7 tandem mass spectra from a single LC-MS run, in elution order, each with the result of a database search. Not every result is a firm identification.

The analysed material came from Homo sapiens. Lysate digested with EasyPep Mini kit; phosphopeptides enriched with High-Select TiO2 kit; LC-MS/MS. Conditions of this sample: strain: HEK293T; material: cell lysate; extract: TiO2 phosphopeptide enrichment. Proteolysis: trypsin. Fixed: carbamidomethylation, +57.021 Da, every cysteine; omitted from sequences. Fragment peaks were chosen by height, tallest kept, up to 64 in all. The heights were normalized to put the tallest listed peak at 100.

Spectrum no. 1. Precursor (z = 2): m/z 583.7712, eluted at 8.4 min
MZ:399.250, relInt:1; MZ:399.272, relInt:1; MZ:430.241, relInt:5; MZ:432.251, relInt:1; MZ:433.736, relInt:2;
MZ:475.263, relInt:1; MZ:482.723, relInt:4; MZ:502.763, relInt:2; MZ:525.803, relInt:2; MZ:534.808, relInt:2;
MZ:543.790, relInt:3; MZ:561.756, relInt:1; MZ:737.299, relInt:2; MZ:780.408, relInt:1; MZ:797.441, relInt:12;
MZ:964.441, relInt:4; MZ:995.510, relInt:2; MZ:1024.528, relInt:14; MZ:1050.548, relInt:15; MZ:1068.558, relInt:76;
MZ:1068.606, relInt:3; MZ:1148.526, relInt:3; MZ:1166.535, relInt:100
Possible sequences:
- TTS[Phospho]PGGRPSAR (confidence 90%)
Identified fragments: 430.24 (y4+), 433.74 (y9-H3PO4++), 482.72 (y9++), 737.30 (b7+), 780.41 (y8-NH3+), 797.44 (y8+), 964.44 (y9+), 1166.54 (precursor+)

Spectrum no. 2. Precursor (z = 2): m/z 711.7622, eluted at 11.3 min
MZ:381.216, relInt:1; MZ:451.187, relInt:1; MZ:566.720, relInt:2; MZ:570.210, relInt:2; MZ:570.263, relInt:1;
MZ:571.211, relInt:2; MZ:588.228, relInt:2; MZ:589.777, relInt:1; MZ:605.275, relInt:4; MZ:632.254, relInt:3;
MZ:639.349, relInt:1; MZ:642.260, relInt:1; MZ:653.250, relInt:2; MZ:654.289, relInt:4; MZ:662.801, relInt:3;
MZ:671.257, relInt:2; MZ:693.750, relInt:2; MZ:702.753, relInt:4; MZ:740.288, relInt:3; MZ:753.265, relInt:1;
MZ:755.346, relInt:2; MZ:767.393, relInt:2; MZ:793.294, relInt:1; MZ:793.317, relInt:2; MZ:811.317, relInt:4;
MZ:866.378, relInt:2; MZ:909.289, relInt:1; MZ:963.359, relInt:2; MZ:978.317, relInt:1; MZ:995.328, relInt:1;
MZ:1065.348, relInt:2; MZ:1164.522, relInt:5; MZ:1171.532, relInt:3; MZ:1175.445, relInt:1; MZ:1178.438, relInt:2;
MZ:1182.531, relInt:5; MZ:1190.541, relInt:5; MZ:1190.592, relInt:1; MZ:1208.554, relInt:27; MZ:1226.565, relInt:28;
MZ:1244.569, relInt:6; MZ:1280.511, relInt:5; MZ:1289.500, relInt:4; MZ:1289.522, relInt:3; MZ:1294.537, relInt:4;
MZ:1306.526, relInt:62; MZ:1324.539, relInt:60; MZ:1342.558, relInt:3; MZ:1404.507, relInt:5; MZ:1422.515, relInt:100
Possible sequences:
- SCGHQTS[Phospho]AS[Phospho]SLK (confidence 65%)
- SCGHQTS[Phospho]ASS[Phospho]LK (confidence 25%)
Same sequence; the site is what is uncertain.
Identified fragments (top candidate): 570.21 (b5+), 588.23 (y10++), 653.25 (b6-H2O+), 654.29 (y6-H3PO4+), 671.26 (b6+), 702.75 (precursor-H2O++), 740.29 (b7-H3PO4+), 755.35 (y7-H3PO4+), 811.32 (b8-H3PO4+), 909.29 (b8+), 963.36 (y8-H2O+), 978.32 (b9-H3PO4+), 1065.35 (b10-H3PO4+), 1175.45 (y10+), 1178.44 (b11-H3PO4+), 1422.52 (precursor+)

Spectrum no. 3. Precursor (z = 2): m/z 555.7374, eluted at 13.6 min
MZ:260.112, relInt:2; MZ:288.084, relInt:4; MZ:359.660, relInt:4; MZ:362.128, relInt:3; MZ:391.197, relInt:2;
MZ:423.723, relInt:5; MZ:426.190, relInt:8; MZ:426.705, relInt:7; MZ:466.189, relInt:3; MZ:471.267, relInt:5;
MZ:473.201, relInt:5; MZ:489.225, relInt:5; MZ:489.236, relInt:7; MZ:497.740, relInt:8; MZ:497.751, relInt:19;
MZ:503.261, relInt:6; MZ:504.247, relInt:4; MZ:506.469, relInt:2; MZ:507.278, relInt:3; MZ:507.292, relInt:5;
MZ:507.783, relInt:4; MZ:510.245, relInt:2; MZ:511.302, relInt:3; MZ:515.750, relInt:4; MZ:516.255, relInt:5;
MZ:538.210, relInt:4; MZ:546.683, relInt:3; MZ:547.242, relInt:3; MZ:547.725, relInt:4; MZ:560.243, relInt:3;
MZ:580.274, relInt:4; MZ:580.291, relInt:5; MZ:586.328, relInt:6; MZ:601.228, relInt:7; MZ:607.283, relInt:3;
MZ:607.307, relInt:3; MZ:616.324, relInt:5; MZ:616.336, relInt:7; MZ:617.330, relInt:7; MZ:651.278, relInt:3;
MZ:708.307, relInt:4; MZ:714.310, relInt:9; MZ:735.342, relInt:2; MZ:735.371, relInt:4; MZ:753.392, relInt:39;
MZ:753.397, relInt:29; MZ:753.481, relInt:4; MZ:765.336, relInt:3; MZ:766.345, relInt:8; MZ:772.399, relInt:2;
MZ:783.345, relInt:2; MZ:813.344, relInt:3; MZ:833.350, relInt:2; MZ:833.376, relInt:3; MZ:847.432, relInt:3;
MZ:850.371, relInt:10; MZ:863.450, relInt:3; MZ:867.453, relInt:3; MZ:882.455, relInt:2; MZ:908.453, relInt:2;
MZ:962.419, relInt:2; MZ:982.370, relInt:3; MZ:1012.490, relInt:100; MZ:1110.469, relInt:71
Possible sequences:
- MQHLSEGT[Phospho]K (confidence 75%)
- MQHLS[Phospho]EGTK (confidence 25%)
Same sequence; the site is what is uncertain.
Identified fragments (top candidate): 426.19 (y7++), 510.25 (b4+), 601.23 (y5+), 616.34 (y6-H3PO4+), 708.31 (b6-H2O+), 714.31 (y6+), 753.39 (y7-H3PO4+), 765.34 (b7-H2O+), 783.35 (b7+), 833.35 (y7-H2O+), 1110.47 (precursor+)

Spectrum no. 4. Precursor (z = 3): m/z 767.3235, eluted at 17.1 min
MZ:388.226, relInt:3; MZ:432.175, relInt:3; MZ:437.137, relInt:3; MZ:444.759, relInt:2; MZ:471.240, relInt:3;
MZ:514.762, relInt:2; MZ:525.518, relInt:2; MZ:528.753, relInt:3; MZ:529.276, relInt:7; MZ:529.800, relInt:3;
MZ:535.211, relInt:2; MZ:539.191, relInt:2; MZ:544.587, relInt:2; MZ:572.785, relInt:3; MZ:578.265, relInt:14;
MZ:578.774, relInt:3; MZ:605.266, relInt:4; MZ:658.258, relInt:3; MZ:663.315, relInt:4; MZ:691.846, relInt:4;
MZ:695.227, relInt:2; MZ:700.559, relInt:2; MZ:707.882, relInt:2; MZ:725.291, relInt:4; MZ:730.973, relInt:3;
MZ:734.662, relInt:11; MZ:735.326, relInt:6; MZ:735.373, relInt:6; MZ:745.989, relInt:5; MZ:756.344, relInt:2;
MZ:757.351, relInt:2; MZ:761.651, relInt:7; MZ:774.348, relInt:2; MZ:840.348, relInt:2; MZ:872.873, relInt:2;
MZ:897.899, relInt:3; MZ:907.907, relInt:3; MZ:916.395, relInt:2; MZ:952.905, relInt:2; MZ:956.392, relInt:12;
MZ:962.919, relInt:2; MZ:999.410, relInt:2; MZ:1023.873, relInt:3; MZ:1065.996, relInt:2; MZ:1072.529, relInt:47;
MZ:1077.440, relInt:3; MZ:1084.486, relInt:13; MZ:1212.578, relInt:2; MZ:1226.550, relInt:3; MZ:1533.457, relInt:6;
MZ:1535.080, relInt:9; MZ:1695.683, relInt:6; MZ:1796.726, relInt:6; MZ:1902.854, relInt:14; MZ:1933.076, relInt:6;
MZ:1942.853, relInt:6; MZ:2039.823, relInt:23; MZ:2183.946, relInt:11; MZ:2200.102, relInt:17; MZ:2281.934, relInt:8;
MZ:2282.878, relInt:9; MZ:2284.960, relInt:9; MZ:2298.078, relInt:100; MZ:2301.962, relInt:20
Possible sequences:
- M[Oxidation]LENTDNSS[Phospho]PSTEHSQGLEK (confidence 65%)
- M[Oxidation]LENTDNS[Phospho]SPSTEHSQGLEK (confidence 15%)
Same sequence; the site is what is uncertain.
Identified fragments (top candidate): 514.76 (y9++), 605.27 (b5+), 725.29 (y13-NH3++), 734.66 (precursor-H3PO4+++), 745.99 (precursor-CH4SO+++), 761.65 (precursor-NH3+++), 1077.44 (b19++), 1212.58 (y11+), 1695.68 (y15+), 1796.73 (y16+), 2039.82 (y18+)

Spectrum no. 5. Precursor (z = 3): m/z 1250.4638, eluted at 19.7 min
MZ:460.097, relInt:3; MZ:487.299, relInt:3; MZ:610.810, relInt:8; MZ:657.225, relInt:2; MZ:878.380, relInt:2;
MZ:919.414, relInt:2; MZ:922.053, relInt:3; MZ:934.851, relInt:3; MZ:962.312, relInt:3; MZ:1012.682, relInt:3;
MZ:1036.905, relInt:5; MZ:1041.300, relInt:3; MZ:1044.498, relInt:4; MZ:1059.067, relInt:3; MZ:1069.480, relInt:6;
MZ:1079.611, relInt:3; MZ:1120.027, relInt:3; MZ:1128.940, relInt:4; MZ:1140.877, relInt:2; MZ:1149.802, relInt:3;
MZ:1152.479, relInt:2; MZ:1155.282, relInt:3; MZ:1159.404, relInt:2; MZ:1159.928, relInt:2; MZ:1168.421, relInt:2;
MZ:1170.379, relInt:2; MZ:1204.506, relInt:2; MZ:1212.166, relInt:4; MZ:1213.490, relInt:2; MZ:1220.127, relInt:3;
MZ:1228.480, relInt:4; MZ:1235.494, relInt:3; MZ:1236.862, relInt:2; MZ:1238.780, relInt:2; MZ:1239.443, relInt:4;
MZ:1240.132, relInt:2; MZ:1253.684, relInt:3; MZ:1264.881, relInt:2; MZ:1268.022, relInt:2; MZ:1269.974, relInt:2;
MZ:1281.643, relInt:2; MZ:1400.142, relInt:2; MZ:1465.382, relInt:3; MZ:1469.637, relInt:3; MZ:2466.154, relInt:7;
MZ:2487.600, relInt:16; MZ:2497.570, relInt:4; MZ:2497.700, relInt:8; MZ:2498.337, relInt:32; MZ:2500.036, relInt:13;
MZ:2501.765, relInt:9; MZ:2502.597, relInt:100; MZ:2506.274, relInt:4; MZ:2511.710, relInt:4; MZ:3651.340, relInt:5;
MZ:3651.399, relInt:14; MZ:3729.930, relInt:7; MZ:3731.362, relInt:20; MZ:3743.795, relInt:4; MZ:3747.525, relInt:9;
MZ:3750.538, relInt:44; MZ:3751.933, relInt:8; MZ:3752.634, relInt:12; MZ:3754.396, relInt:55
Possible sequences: no reliable match

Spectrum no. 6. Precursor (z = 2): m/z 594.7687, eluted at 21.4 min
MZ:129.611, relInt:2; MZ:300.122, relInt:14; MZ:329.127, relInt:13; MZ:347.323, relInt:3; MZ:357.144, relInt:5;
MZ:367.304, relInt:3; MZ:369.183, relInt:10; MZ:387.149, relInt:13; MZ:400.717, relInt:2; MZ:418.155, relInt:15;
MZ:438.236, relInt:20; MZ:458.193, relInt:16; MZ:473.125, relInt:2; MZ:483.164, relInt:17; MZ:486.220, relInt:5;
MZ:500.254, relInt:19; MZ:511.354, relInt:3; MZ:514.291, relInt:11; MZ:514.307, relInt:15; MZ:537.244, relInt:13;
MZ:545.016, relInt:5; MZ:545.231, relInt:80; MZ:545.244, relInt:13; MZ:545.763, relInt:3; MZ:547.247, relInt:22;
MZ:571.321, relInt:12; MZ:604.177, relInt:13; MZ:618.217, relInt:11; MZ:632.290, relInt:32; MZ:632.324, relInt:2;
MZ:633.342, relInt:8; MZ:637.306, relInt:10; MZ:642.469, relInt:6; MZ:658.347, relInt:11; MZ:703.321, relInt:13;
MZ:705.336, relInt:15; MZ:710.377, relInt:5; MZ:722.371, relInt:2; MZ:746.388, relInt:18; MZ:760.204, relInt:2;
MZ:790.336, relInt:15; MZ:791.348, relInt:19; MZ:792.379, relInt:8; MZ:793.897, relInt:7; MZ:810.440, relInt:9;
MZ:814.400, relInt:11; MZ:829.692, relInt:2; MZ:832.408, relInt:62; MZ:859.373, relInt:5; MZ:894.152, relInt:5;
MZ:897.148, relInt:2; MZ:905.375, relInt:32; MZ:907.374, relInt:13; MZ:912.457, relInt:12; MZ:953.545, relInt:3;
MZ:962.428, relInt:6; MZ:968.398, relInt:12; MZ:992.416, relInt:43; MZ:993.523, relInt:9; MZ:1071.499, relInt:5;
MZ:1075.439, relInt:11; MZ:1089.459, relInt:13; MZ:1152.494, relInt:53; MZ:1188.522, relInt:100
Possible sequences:
- VPSDSAITY[Phospho]R (confidence 99%)
Identified fragments: 300.12 (internal PSD), 387.15 (internal PSDS), 418.16 (y2+), 458.19 (internal PSDSA), 486.22 (b5+), 545.23 (y9++), 632.29 (y4+), 703.32 (y5+), 790.34 (y6+), 905.38 (y7+), 992.42 (y8+), 1089.46 (y9+)

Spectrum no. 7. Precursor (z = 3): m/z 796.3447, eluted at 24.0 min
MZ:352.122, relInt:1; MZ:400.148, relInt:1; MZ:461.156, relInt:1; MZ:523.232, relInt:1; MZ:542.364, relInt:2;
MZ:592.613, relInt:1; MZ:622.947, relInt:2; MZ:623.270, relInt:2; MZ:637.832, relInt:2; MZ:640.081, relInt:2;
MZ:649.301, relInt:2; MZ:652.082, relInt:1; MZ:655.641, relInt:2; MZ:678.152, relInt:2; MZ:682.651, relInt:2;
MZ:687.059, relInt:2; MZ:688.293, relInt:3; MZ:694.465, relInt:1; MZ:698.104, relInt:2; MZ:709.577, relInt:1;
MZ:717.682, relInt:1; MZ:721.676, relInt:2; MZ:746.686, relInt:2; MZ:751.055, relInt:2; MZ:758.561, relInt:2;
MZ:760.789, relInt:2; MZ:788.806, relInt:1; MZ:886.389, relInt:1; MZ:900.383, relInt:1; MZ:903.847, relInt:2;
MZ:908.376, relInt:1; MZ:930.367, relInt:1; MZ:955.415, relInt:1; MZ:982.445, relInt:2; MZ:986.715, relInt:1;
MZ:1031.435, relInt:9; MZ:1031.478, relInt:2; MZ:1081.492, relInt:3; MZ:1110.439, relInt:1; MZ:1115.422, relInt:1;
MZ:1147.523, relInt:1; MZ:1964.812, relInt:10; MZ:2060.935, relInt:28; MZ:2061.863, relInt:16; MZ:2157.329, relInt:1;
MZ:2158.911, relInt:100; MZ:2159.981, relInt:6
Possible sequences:
- EVPPPPAEES[Phospho]EEEDDDGLPKK (confidence 90%)
Identified fragments: 542.36 (y5+), 982.45 (y18-H3PO4++), 1031.44 (y18++), 1964.81 (y17+), 2060.94 (y19-H3PO4+), 2061.86 (y18+), 2158.91 (y19+)